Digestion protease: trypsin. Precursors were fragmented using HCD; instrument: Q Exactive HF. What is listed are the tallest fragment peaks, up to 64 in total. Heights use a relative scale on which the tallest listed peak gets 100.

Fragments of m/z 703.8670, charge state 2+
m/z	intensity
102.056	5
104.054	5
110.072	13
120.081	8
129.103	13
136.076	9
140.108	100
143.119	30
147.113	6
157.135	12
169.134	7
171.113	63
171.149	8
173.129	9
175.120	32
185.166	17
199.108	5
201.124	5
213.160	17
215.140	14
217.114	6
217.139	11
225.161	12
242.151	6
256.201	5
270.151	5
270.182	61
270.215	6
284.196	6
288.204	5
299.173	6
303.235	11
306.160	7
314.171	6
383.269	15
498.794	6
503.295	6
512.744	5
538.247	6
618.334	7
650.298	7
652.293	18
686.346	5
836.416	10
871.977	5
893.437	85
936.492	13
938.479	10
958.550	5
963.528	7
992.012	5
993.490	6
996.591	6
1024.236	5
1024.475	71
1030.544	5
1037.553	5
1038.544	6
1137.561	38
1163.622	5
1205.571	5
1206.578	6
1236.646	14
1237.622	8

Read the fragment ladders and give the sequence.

The precursor ion at m/z 703.8670 carries charge 2+, so its neutral mass is 1405.719 Da.

The y ladder begins at 19.018 (water plus a proton) and is read from the C-terminus:
y1 175.120: +156.102 = R
y2 306.160: +131.040 = M
y4 538.247: +232.087 = a gap consistent with M + T
y5 652.293: +114.046 = N
y(n) 836.416: +184.123 = a gap consistent with A + L/I
y(n) 893.437: +57.021 = G
y(n) 1024.475: +131.038 = M
y(n) 1137.561: +113.086 = L/I
Mass difference, last y ion to MH+: 269.17 = a gap consistent with L/I + R

b ladder, read from the N-terminal end, beginning with a proton (1.007):
b2 171.113: +170.106 = a gap consistent with A + V, or G + L/I
b3 270.182: +99.069 = V
b4 383.269: +113.087 = L/I

Putting the steps together: [gap 170.106]VLMG[gap 184.123]N[gap 232.087]MR. This is not a full sequence. Leu and Ile weigh the same, so both are written L.

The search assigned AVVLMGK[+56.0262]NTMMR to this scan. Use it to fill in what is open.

170.106: AV, 170.106 by calculation
184.123: K[+56.0262], 184.121 by calculation
232.087: TM, 232.088 by calculation
Peptide mass: 1405.724 Da (calculated).

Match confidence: highly likely
Annotated peaks: immonium M at 104.054; a2+ at 143.119; b2+ at 171.113; y1+ at 175.120; int. VL-CO at 185.166; int. VL at 213.160; int. GK[+56.0262] at 242.151; b3+ at 270.182; int. K[+56.0262]N at 299.173; y2+ at 306.160; b4+ at 383.269; y8++ at 512.744; y4+ at 538.247; y5+ at 652.293; y6+ at 836.416; y7+ at 893.437; y8+ at 1024.475; y9+ at 1137.561